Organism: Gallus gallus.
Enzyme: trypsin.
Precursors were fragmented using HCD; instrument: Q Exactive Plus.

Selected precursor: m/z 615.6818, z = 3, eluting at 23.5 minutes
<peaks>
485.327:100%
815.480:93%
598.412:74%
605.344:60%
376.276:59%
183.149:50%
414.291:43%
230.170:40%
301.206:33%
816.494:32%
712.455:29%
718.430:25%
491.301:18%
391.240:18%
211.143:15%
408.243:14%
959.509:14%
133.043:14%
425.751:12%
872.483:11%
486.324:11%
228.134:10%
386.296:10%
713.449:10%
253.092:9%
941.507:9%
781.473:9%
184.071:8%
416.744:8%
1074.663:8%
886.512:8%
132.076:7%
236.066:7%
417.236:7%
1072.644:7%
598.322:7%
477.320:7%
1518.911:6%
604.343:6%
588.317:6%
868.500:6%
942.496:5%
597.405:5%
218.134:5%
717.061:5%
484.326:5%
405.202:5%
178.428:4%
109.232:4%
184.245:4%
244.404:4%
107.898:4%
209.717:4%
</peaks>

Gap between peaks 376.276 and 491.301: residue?
Gap of 115.025 observed, consistent with residue mass 115.027 for aspartate (D).

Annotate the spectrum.
Imm-C(cam) (133.043), internal PI-CO (183.149), internal PI (211.143), internal LN (228.134), cleaved tag (230.170), b1 (301.206), y1 (376.276), a2 (386.296), y5 2+ (408.243), b2 (414.291), b3 (485.327), y2 (491.301), y3-NH3 (588.317), b4 (598.412), y3 (605.344), b5 (712.455), y4 (718.430), y5 (815.480), y6-H2O (868.500), b6 (872.483), y6 (886.512), b7-H2O (941.507), b7-NH3 (942.496), b7 (959.509)

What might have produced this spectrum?
(tmt)-ALALNC(cam)SAPINDK(tmt), 99%

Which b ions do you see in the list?
b1, b2, b3, b4, b5, b6 and b7.

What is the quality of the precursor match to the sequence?
Expected m/z 615.6817; deviation +0.2 ppm.

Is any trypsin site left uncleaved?
Missed cleavages: none.